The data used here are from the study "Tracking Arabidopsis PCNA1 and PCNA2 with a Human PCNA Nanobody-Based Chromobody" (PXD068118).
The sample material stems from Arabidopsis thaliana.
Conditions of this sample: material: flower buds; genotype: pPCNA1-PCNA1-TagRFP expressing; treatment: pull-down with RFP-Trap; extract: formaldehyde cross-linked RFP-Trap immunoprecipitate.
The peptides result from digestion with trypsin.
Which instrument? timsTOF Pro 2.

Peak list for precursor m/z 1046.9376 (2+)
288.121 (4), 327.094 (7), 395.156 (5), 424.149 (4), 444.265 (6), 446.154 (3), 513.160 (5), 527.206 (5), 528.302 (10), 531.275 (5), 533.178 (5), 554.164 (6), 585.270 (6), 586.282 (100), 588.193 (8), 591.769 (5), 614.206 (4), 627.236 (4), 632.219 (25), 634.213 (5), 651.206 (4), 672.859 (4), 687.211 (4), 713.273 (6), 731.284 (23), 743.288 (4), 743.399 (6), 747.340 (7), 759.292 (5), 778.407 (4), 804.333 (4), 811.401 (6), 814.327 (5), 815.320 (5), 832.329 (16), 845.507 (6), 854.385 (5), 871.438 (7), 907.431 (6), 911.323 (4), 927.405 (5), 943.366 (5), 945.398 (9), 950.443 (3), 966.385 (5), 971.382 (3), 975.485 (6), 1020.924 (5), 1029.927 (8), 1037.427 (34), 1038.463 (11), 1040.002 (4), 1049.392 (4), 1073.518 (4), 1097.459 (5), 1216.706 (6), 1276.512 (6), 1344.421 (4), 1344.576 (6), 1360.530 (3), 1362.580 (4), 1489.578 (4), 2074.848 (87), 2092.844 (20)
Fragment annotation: no ion series assigned
Hits: no confident match